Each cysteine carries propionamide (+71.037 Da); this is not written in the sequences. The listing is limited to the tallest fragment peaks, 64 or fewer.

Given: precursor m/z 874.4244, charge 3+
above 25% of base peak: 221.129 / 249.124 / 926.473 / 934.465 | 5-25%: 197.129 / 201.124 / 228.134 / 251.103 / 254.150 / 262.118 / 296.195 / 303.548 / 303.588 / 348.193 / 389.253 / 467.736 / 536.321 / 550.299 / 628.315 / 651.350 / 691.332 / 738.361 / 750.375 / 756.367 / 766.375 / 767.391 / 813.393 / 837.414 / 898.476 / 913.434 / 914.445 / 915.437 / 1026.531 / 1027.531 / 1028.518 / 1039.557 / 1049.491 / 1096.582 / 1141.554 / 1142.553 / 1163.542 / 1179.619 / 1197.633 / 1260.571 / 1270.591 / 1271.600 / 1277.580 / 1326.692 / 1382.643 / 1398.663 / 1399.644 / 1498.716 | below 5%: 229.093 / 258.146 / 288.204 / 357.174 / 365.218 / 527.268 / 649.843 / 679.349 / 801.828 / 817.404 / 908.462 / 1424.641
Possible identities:
* [Formyl]-FLTHTQGLLGTFNNDPADDFTLR: likely, 75%
Annotation:
y2: 288.204
y3: 389.253
y4: 536.321
y5: 651.350
y6: 766.375
y7: 837.414
y8: 934.465
y8²⁺: 467.736
y9: 1049.491
y10: 1163.542
y11: 1277.580
y12: 1424.641
b4: 527.268
b5: 628.315
b6: 756.367
b7: 813.393
b8: 926.473
b9: 1039.557
b10: 1096.582
b11: 1197.633
y11-NH3: 1260.571
b6-H2O: 738.361
b8-H2O: 908.462
b11-H2O: 1179.619
b12-H2O: 1326.692
a8: 898.476
internal-TF-CO: 221.129
internal-NN: 229.093
internal-TF: 249.124
internal-FN: 262.118

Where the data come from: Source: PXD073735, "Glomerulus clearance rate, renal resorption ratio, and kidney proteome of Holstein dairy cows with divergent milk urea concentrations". Species: Bos taurus. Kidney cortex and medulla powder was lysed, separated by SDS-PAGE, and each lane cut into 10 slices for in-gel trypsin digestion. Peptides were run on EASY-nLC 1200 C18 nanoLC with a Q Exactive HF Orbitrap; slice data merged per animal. Experimental condition: strain: German Holstein; material: kidney cortex and medulla; medium: total mixed ration, 15% crude protein. enzyme=trypsin. Spectra from Q Exactive HF.